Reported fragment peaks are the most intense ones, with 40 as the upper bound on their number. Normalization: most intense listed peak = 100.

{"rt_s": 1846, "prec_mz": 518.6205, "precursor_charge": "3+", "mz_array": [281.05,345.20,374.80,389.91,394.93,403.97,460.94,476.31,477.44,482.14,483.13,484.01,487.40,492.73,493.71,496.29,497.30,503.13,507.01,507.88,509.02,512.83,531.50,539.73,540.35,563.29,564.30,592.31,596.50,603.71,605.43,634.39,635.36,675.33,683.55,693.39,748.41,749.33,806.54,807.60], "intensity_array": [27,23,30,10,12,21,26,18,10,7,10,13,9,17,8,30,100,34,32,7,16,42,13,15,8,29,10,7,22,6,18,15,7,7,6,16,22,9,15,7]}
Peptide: IHIIDTLNASMGLR
Confidence: 99%
Modified residues: none
Molecular formula: C67H116N20O20S
Calculated monoisotopic mass: 1552.8395 Da
Error: +0.1 ppm
Share of listed intensity explained: 53%
Bond coverage: 7 of 13
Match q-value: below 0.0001
Precursor neutral mass: 1552.840 Da
Order not fixed by the main ion series: I1-D5, G12-R14
Peak annotations:
y3	345.20
y7^2	374.80
b7-18^2	394.93
b7^2	403.97
b8^2	460.94
y4	476.31
b9-18^2	487.40
b9^2	496.29
parent-18^3	512.83
b10^2 or y10^2	539.73
y5	563.29
y5+i	564.30
b5	592.31
b11^2	605.43
y6	634.39
y6+i	635.36
b6-18	675.33
b6	693.39
y7	748.41
y7+i	749.33
b7	806.54
b7+i	807.60

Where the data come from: Source species: Eubacterium limosum. Sample conditions: strain: ATCC 8486; material: cells; medium: defined medium with 50 mM proline betaine; treatment: growth substrate proline betaine. Proteins were subjected to digestion with trypsin. The instrument was Orbitrap Fusion. MS2 resolution: low (0.5 m/z tolerance).